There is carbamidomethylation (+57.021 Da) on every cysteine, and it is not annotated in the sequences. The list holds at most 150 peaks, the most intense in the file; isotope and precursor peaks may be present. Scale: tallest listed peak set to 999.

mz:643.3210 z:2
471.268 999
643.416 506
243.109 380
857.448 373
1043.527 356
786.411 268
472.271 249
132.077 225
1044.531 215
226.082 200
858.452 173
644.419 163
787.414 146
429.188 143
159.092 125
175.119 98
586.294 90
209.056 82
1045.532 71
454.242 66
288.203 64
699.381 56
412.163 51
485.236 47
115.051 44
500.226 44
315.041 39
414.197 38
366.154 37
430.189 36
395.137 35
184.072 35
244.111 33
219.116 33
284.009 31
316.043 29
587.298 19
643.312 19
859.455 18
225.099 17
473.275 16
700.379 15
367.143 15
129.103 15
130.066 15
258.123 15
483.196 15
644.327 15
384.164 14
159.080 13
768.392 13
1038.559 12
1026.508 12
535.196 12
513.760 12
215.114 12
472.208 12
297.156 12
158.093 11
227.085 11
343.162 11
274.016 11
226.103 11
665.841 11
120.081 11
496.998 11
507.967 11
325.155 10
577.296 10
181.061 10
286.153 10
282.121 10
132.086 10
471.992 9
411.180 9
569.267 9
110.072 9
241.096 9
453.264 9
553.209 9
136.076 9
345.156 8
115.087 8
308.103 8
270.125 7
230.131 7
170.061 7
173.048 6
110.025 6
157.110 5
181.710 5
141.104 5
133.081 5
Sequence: NQWASLDPAQR (high, 99%)
Modified residues: none
Chemical formula: C55H84N18O18
Calculated monoisotopic mass: 1284.6211 Da
Precursor mass error: +4.9 ppm
Intensity explained: 71%
Source protein: Zinc finger protein 621 (ZNF621, Q6ZSS3)
Protein positions: 23-33
Protein's organism: Homo sapiens
Stretches of unproven order: N1-Q2, P8-Q10
Identified fragments:
- 471.268: y4
- 243.109: b2
- 857.448: y8
- 1043.527: y9
- 786.411: y7
- 472.271: y4 isotope
- 1044.531: y9 isotope
- 226.082: b2-NH3
- 858.452: y8 isotope
- 787.414: y7 isotope
- 429.188: b3
- 159.092: W immonium
- 175.119: y1
- 586.294: y5
- 1045.532: y9 2nd isotope
- 454.242: y4-NH3
- 699.381: y6
- 412.163: b3-NH3
- 500.226: b4
- 430.189: b3 isotope
- 244.111: b2 isotope
- 587.298: y5 isotope
- 859.455: y8 2nd isotope
- 225.099: b2-H2O
- 473.275: y4 2nd isotope
- 700.379: y6 isotope
- 258.123: int WA
- 483.196: b4-NH3
- 1026.508: y9-NH3
- 215.114: a2
- 297.156: int PAQ
- 158.093: y1-NH3
- 227.085: b2-NH3 isotope
- 577.296: y10-H2O++
- 286.153: y2-NH3
- 411.180: b3-H2O
- 569.267: y5-NH3
- 345.156: int WAS
- 230.131: int WA-CO
- 157.110: y1-H2O

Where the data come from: Sample origin: Homo sapiens. MS2 fragmentation method: HCD.